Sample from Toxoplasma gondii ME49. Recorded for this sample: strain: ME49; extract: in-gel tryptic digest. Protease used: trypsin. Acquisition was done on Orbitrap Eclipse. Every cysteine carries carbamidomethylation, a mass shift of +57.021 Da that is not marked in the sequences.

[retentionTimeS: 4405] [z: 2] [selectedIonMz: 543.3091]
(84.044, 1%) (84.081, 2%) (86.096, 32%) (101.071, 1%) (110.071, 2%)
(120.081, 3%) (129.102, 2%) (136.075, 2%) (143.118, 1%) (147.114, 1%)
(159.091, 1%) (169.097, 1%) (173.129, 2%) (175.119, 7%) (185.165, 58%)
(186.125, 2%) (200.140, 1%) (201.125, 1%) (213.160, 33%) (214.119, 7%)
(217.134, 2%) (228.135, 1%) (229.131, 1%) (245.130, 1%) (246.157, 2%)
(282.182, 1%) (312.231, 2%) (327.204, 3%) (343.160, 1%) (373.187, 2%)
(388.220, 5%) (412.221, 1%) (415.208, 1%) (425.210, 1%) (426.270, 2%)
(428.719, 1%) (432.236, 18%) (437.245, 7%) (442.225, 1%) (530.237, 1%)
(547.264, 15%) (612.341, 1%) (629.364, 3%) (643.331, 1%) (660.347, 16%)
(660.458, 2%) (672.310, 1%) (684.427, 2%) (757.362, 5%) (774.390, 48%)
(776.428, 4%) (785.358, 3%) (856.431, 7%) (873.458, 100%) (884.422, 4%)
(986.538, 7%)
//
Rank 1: VIVNIDWAR (firm, 99%)
Modified residues: none
Intensity explained: 86%
Precursor neutral mass: 1084.604 Da
Order not shown by the fragments: none
Fragment ions: 86.096 imm. L/I, 159.091 imm. W, 175.119 y1, 185.165 a2, 186.125 int(VN-CO), 200.140 int(NI-CO), 213.160 b2, 214.119 int(VN), 228.135 int(NI), 229.131 y2-NH3, 246.157 y2, 312.231 b3, 327.204 int(IVN), 343.160 int(NID), 415.208 y3-NH3, 426.270 b4, 428.719 y7-NH3++, 432.236 y3, 530.237 y4-NH3, 547.264 y4, 660.347 y5, 757.362 y6-NH3, 774.390 y6, 856.431 y7-NH3, 873.458 y7, 986.538 y8